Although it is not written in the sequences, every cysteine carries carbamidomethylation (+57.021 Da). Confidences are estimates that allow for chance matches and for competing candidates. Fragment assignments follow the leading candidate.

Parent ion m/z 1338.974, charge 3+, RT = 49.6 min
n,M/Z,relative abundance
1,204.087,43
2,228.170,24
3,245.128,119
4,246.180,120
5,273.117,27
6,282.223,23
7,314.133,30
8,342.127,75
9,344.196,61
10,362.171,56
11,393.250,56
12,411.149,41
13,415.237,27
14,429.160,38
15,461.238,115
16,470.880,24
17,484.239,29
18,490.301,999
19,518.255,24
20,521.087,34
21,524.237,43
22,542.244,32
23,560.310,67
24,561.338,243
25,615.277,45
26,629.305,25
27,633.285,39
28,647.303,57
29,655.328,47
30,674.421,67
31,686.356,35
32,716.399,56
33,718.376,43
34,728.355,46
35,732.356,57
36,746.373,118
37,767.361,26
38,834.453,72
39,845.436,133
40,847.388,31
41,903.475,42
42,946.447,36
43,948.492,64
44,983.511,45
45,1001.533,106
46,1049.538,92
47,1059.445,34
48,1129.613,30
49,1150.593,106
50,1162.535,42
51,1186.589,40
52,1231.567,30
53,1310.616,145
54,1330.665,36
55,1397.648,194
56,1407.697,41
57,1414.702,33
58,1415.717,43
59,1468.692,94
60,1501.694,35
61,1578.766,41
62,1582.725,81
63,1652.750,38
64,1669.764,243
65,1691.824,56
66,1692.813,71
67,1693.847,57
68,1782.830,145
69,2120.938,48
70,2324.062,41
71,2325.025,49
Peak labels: {"y2 +VK": 246.180, "y3 +F": 393.250, "y4 +P": 490.301, "y5 +A": 561.338, "y6 +L": 674.421, "y7 +C": 834.453, "y8 +N": 948.492, "y9 +T": 1049.538, "y10 +T": 1150.593, "y11 +C": 1310.616, "y12 +S": 1397.648, "y13 +A": 1468.692, "y14 +N": 1582.725, "y15 +S": 1669.764, "y16 +I": 1782.830, "y21": 2324.062, "y21^2": 1162.535, "b5": 484.239, "b6 +Y": 647.303, "b7 +V": 746.373, "b8 +V": 845.436, "b10 +GV": 1001.533, "b12 +NA": 1186.589, "b14 +DL": 1414.702, "b16 +YN": 1691.824, "y2-H2O": 228.170, "y15-NH3": 1652.750, "b7-H2O": 728.355, "b10-H2O": 983.511, "a7": 718.376, "int(PF)": 245.128, "int(SNA)": 273.117, "int(PDE)": 342.127, "int(PFV)": 344.196, "int(PTY)": 362.171, "int(PDES)": 429.160, "int(PTYV)": 461.238, "int(PDESI)": 542.244, "int(PTYVV)": 560.310, "int(PDESII)": 655.328, "b14 iso1": 1415.717, "b16 iso1": 1692.813}
Peptide: GDIPTYVVGVNADLYNPDESIISNASCTTNCLAPFVK
Confidence: 99%
Alternative assignments: n/a
Mods: only the fixed ones | Monoisotopic mass: 4013.9027 Da | Explained intensity: 80% | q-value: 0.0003 | From protein: Glyceraldehyde-3-phosphate dehydrogenase (NbGAPDH-A, A0A0A8IBT8) | Residues: 192-228 | Precursor neutral mass: 4013.900 Da | Order taken from the database: G1-T5, G9-V10, N11-A12, D13-L14, Y15-N16, P17-I21, V36-K37

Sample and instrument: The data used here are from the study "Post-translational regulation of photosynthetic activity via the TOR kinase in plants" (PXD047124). The sample under study is from Nicotiana benthamiana. Sample details: material: leaf. Protein digestion was performed with trypsin. Instrument and fragmentation method: Q Exactive, HCD.